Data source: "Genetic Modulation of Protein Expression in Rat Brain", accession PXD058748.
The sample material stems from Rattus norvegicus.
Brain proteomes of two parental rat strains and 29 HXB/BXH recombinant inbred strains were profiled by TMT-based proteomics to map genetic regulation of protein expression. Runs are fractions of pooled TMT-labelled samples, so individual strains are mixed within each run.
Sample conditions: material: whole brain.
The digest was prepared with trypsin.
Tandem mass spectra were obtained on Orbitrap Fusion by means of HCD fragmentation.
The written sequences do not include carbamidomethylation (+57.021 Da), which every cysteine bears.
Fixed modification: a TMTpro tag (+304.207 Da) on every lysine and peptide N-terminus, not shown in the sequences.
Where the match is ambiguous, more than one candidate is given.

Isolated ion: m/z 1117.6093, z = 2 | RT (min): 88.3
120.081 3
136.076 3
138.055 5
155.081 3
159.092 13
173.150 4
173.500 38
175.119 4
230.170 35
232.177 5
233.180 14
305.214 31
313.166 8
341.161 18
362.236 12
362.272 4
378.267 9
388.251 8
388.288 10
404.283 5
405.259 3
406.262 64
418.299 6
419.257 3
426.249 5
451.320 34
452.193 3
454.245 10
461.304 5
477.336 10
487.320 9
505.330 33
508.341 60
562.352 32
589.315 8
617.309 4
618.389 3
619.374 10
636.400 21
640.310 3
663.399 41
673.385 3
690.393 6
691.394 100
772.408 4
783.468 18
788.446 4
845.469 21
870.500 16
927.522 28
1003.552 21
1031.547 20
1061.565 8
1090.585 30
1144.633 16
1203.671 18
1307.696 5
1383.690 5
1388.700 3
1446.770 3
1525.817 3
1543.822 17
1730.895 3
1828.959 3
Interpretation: TVGEPGWLYGSFQGK (near certain, 99%)
Modified residues: only the fixed ones | Chemical formula: C92[13C]14H158N20[15N]4O28 | Theoretical neutral mass: 2233.2028 Da | Measured neutral mass: 2233.204 Da
Assigned peaks:
mz,ion
451.320,y1
508.341,y2
636.400,y3
783.468,y4
870.500,y5
927.522,y6
1090.585,y7
1203.671,y8
1446.770,y10
1543.822,y11
772.408,y11^2+
1828.959,y14
406.262,b1
505.330,b2
562.352,b3
691.394,b4
788.446,b5
845.469,b6
1031.547,b7
1144.633,b8
1307.696,b9
618.389,y3-H2O
619.374,y3-NH3
1525.817,y11-H2O
487.320,b2-H2O
673.385,b4-H2O
378.267,a1
477.336,a2
663.399,a4
1003.552,a7
155.081,internal-PG
341.161,internal-PGW
454.245,internal-PGWL
617.309,internal-PGWLY
120.081,immonium F
136.076,immonium Y
159.092,immonium W
305.214,cleaved tag